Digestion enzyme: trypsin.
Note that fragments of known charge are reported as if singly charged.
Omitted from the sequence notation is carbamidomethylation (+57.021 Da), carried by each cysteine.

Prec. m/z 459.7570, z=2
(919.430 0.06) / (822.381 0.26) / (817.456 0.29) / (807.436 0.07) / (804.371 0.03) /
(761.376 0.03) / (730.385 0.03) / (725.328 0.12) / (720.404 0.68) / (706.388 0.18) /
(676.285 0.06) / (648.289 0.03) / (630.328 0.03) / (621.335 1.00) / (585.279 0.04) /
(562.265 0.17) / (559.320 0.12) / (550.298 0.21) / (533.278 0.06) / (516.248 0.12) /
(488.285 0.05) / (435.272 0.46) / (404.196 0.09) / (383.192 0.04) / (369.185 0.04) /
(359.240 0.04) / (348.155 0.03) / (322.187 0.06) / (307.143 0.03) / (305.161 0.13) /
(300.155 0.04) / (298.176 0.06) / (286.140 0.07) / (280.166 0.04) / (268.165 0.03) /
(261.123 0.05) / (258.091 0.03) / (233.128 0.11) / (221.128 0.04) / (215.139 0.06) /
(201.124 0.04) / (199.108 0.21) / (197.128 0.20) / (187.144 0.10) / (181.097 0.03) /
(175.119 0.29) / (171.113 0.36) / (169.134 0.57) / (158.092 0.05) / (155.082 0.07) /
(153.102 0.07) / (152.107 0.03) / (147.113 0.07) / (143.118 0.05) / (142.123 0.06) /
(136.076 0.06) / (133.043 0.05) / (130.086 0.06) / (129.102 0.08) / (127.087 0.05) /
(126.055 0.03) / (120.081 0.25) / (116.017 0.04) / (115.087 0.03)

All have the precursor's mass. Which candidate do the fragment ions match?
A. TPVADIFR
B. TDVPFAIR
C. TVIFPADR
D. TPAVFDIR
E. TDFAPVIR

Candidate A, TPVADIFR. A count of matched b and y ions gives 9 for A, 3 for B, 3 for C, 5 for D and 2 for E.

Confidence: 99%
Annotation: immonium F 120.081, y1-NH3 158.092, PV-CO internal 169.134, a2 171.113, y1 175.119, b2-H2O 181.097, PV internal 197.128, b2 199.108, PVA internal 268.165, b3-H2O 280.166, VAD internal 286.140, b3 298.176, ADI internal 300.155, y2-NH3 305.161, y2 322.187, PVAD internal 383.192, y3 435.272, y4 550.298, y5 621.335, y6 720.404, y7 817.456